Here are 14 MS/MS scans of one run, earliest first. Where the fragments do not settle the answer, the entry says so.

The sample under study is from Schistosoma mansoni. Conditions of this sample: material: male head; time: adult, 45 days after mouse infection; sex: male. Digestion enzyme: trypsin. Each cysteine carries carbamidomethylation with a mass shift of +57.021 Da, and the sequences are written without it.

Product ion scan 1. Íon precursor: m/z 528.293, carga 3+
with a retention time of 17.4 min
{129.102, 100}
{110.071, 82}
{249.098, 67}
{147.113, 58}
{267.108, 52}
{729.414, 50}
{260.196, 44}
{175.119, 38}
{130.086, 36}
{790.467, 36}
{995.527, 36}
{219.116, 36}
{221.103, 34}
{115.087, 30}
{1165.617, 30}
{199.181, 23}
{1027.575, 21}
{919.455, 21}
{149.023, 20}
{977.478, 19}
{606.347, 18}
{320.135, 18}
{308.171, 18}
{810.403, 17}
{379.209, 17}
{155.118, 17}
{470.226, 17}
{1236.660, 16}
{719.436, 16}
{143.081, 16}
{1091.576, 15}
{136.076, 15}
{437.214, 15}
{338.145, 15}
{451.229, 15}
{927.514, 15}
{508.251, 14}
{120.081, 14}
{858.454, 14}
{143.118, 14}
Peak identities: 147.113 = y1, 1091.576 = y10, 129.102 = y1-H2O, 130.086 = y1-NH3, 977.478 = y9-NH3, 1027.575 = y10-CH4SO, 199.181 = a2, 379.209 = IQH internal, 110.071 = imm. H
Rank 1: IIQHPVTTEAAM[+15.9949]KK
Probability: 0.60
Lower-ranked matches: QRSLHQSQLASLSK (prob. 0.10)
More than one peptide fits the precursor and some of the fragments.
Probable co-eluting peptide: EHALTSGTIK (2+), giving 260.196 = y2, 267.108 = b2, 338.145 = b3, 451.229 = b4, 606.347 = y6, 790.467 = y8

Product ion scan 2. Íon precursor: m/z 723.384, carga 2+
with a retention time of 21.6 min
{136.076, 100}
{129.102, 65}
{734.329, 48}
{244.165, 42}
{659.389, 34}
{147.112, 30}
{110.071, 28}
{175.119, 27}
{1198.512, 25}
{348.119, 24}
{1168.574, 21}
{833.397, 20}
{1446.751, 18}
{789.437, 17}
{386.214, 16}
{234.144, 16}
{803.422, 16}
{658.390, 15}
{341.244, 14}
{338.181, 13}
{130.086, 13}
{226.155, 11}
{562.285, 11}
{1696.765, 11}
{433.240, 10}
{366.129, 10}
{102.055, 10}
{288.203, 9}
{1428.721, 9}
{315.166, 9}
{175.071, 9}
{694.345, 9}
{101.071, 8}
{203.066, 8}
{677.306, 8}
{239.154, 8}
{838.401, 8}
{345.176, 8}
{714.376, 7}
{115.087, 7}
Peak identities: 147.112 = y1, 244.165 = y2, 803.422 = y8, 315.166 = b3, 129.102 = y1-H2O, 130.086 = y1-NH3, 226.155 = y2-H2O, 714.376 = p-H2O^2, 102.055 = imm. E
Rank 1: KGENTLGTVSNTPK
Probability: 0.90
Lower-ranked matches: none
Share of listed intensity explained: 26%
Backbone bonds with an ion: 4 of 13
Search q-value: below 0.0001

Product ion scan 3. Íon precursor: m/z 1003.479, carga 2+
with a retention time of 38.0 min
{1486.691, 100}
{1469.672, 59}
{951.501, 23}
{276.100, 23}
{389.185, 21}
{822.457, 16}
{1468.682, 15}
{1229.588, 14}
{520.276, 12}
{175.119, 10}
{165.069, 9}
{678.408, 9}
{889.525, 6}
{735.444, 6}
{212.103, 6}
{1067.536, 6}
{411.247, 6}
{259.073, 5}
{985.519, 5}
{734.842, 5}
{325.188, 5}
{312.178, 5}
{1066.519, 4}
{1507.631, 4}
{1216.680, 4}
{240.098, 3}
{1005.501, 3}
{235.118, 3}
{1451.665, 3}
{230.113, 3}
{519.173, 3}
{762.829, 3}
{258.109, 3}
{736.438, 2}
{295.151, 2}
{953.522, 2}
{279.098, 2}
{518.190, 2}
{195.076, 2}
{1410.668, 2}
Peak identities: 389.185 = b3
Rank 1: QYPHAVDKENHYTFEK
Probability: 0.50
Lower-ranked matches: none

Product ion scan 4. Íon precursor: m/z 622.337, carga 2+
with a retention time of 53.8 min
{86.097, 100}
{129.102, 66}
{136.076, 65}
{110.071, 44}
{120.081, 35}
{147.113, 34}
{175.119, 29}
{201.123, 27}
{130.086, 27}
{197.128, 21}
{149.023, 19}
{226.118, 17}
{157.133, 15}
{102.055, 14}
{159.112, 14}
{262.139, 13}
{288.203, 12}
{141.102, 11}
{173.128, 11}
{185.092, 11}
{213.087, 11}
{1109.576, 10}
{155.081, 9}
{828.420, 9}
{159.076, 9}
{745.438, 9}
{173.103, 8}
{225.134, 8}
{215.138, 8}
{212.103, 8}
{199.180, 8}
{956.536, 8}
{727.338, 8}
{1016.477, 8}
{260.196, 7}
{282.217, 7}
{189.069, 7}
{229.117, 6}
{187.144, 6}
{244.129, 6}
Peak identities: 147.113 = y1, 745.438 = y7, 956.536 = y9, 189.069 = b2, 129.102 = y1-H2O, 130.086 = y1-NH3, 828.420 = b8-H2O, 86.097 = imm. L/I, 110.071 = imm. H
Rank 1: GMVPNPHLGPPK
Probability: 0.90
Lower-ranked matches: none
Share of listed intensity explained: 41%
Backbone bonds with an ion: 4 of 11
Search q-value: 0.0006

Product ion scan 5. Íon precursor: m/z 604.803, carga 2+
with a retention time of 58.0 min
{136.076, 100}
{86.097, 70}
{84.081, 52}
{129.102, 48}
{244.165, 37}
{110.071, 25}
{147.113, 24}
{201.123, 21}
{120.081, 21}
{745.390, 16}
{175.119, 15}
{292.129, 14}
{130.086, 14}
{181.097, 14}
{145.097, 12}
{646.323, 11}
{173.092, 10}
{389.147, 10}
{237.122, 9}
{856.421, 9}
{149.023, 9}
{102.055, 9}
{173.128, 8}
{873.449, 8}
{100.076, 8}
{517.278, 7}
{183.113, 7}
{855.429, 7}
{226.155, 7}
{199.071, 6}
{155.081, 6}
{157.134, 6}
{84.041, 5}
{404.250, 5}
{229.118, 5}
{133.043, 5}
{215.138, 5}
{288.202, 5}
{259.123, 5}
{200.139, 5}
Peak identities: 147.113 = y1, 244.165 = y2, 517.278 = y4, 646.323 = y5, 745.390 = y6, 873.449 = y7, 173.092 = b2, 129.102 = y1-H2O, 130.086 = y1-NH3, 226.155 = y2-H2O, 856.421 = y7-NH3, 155.081 = b2-H2O, 145.097 = a2, 201.123 = VE-CO internal, 229.118 = VE internal, 292.129 = YQ internal, 389.147 = VEC internal, 84.081 = imm. K-NH3, 86.097 = imm. L/I, 102.055 = imm. E, 133.043 = imm. C(cam), 136.076 = imm. Y
Rank 1: ATYQVECLPK
Probability: 0.99
Lower-ranked matches: none
Share of listed intensity explained: 75%
Backbone bonds with an ion: 7 of 9
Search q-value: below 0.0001

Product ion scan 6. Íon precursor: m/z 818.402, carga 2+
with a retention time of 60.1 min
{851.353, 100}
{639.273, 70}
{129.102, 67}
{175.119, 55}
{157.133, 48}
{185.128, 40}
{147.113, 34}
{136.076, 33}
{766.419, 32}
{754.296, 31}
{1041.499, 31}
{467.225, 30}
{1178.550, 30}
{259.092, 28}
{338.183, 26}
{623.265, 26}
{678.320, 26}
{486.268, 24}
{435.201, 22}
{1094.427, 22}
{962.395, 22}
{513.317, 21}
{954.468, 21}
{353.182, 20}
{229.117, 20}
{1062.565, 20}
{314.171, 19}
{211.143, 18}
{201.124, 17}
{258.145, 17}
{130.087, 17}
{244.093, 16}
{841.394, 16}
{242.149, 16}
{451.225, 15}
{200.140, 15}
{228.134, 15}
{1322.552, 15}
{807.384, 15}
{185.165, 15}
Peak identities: 147.113 = y1, 435.201 = y3, 623.265 = y5, 807.384 = y7, 200.140 = b2, 129.102 = y1-H2O, 130.087 = y1-NH3, 258.145 = y2-NH3
Rank 1: KAIQQMEALGMCQK
Probability: 0.90
Lower-ranked matches: none
Share of listed intensity explained: 19%
Backbone bonds with an ion: 5 of 13
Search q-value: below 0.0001

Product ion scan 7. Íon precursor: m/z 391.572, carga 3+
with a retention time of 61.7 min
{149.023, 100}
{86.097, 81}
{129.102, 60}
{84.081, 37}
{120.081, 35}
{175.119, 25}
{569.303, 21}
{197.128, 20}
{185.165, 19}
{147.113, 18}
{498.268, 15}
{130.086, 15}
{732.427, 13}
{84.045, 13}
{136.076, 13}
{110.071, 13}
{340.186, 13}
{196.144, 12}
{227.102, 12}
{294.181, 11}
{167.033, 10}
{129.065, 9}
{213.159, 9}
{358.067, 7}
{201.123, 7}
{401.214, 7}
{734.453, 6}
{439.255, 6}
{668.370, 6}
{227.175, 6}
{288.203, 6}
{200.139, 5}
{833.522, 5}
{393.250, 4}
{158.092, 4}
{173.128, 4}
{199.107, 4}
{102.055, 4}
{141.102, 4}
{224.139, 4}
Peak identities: 147.113 = y1, 294.181 = y2, 393.250 = y3, 197.128 = y3^2, 732.427 = y6, 129.102 = y1-H2O, 130.086 = y1-NH3, 224.139 = b2-H2O, 340.186 = PEL internal, 439.255 = PELV internal, 84.045 = imm. E-H2O, 84.081 = imm. K-NH3, 86.097 = imm. L/I, 102.055 = imm. E, 120.081 = imm. F
Rank 1: QIAKPELVFK
Probability: 0.90
Lower-ranked matches: none
Share of listed intensity explained: 51%
Backbone bonds with an ion: 4 of 9
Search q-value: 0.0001

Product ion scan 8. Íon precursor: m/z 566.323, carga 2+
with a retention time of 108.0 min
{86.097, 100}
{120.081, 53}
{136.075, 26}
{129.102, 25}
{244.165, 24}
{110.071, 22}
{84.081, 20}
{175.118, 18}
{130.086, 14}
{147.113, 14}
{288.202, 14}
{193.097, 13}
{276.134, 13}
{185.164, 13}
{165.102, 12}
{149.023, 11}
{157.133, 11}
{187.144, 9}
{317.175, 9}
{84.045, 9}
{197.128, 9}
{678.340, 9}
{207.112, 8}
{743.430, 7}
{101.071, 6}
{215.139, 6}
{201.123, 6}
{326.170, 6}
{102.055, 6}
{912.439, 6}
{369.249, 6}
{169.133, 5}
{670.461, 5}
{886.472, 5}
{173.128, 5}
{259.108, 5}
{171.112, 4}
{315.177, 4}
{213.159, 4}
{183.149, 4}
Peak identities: 147.113 = y1, 743.430 = y7, 276.134 = b2, 129.102 = y1-H2O, 130.086 = y1-NH3, 315.177 = y6-NH3^2, 259.108 = b2-NH3, 326.170 = PVE internal, 84.045 = imm. E-H2O, 84.081 = imm. K-NH3, 86.097 = imm. L/I, 101.071 = imm. Q, 102.055 = imm. E, 120.081 = imm. F
Rank 1: FQLPVETLGK
Probability: 0.90
Lower-ranked matches: none
Share of listed intensity explained: 52%
Backbone bonds with an ion: 3 of 9
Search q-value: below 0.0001

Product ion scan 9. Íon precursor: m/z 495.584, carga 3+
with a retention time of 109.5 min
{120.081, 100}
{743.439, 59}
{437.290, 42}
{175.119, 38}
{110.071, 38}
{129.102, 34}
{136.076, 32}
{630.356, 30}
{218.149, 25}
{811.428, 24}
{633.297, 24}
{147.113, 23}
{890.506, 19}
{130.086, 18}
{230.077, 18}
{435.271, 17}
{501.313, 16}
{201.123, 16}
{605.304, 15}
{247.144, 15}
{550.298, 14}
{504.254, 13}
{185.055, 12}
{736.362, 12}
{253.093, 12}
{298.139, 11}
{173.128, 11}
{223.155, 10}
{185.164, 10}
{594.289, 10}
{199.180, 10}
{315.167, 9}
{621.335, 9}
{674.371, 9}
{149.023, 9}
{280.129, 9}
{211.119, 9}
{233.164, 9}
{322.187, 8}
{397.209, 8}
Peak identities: 147.113 = y1, 218.149 = y2, 674.371 = y6, 811.428 = y7, 230.077 = b2, 129.102 = y1-H2O, 130.086 = y1-NH3, 201.123 = y2-NH3, 397.209 = y7-H2O^2, 315.167 = a3, 110.071 = imm. H
Rank 1: DNLVTMHDILDAK
Probability: 0.90
Lower-ranked matches: none
Share of listed intensity explained: 28%
Backbone bonds with an ion: 5 of 12
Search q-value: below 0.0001

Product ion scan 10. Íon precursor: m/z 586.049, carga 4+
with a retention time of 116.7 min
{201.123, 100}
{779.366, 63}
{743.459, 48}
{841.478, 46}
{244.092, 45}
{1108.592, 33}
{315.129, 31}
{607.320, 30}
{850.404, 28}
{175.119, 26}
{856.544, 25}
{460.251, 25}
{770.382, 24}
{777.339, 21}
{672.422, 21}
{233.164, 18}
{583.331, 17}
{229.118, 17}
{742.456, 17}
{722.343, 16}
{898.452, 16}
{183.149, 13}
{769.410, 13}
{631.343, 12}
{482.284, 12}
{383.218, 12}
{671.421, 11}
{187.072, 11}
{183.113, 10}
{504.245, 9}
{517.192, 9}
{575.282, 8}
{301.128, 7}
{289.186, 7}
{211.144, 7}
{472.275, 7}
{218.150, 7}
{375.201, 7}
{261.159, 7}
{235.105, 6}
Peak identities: 175.119 = y1, 383.218 = y3, 482.284 = y4, 583.331 = y5, 769.410 = y6, 898.452 = y7, 1108.592 = y9, 229.118 = b2, 201.123 = a2
Rank 1: DIEVYHSNFKPLEWTVAHR
Probability: 0.90
Lower-ranked matches: none
Share of listed intensity explained: 29%
Backbone bonds with an ion: 8 of 18
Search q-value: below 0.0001

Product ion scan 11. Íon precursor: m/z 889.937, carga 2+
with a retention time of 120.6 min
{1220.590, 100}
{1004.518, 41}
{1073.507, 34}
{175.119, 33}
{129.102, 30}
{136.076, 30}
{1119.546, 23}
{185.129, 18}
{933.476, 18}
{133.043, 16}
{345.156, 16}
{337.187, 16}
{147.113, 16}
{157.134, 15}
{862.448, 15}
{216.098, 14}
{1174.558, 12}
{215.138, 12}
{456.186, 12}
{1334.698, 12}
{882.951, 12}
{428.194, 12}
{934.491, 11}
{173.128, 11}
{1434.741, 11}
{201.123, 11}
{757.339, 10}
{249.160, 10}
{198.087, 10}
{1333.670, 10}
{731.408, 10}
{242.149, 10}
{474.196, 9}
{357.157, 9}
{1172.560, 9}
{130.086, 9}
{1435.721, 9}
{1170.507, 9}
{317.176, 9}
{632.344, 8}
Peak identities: 175.119 = y1, 632.344 = y5, 731.408 = y6, 862.448 = y7, 933.476 = y8, 1004.518 = y9, 1119.546 = y10, 1220.590 = y11, 1333.670 = y12, 1434.741 = y13, 185.129 = b2, 345.156 = b3, 428.194 = b4-H2O, 157.134 = a2, 173.128 = SI-CO internal, 198.087 = QS-H2O internal, 201.123 = SI internal, 215.138 = TI internal, 216.098 = QS internal, 133.043 = imm. C(cam)
Rank 1: ALCTITDAAMVQSIER
Probability: 0.90
Lower-ranked matches: none
Share of listed intensity explained: 59%
Backbone bonds with an ion: 11 of 15
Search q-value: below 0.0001

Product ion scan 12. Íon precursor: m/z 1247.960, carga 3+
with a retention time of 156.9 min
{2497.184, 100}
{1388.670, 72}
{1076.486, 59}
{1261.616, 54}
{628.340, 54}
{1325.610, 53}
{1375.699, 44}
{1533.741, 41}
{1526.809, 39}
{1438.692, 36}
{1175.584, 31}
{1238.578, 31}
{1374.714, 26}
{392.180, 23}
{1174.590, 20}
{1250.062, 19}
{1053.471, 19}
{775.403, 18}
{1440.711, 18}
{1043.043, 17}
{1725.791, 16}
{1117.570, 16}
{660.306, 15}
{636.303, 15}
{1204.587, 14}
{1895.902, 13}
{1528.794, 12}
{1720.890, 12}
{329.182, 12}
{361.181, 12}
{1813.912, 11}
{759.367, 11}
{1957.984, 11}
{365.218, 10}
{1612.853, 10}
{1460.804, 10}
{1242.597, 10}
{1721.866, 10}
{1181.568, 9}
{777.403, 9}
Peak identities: 636.303 = y5, 1076.486 = y9, 1204.587 = y10, 1388.670 = y12, 1895.902 = y17, 2497.184 = y23, 329.182 = b3, 1117.570 = b10, 392.180 = LDY internal
Rank 1: AKEVLDYLNAQLSNTSVGSYSLPSKPLDDCSELK
Probability: 0.60
Lower-ranked matches: none

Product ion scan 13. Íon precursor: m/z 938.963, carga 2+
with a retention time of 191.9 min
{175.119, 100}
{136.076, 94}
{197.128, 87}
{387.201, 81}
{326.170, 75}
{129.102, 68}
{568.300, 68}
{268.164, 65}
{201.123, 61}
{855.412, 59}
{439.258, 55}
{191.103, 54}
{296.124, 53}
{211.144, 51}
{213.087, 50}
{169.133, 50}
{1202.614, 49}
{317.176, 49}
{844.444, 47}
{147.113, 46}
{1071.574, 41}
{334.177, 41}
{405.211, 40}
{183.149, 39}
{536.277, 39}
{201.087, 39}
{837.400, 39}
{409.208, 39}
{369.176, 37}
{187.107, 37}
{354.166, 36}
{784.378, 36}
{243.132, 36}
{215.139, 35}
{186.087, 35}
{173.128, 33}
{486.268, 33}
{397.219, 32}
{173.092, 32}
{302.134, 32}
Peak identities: 175.119 = y1, 844.444 = y8, 1071.574 = y10, 1202.614 = y11, 186.087 = b2
Rank 1: GQVNEFMQVVEAAVEAR
Probability: 0.90
Lower-ranked matches: none
Share of listed intensity explained: 14%
Backbone bonds with an ion: 5 of 16
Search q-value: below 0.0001

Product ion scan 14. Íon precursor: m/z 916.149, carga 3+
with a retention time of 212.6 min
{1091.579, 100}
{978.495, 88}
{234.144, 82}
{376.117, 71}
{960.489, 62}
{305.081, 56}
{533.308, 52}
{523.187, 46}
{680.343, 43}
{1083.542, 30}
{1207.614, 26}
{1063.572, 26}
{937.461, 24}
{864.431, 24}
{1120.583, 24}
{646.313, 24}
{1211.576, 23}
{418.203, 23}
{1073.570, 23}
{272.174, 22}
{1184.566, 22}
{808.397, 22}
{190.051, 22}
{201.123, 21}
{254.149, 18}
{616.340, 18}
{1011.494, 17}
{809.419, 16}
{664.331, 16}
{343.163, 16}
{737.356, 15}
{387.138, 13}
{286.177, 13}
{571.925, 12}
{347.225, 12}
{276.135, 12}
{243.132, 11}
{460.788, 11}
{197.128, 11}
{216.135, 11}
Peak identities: 234.144 = y2, 347.225 = y3, 533.308 = y4, 680.343 = y5, 808.397 = y6, 1083.542 = y8, 1184.566 = y9, 664.331 = b5, 978.495 = b9, 1091.579 = b10, 216.135 = y2-H2O, 616.340 = y5-CH4SO, 960.489 = b9-H2O, 1073.570 = b10-H2O, 201.123 = SI internal, 276.135 = FQ internal
Rank 1: KYSVWIGGSILASLSTFQQM[+15.9949]WISK
Probability: 0.90
Lower-ranked matches: none
Share of listed intensity explained: 52%
Backbone bonds with an ion: 10 of 23
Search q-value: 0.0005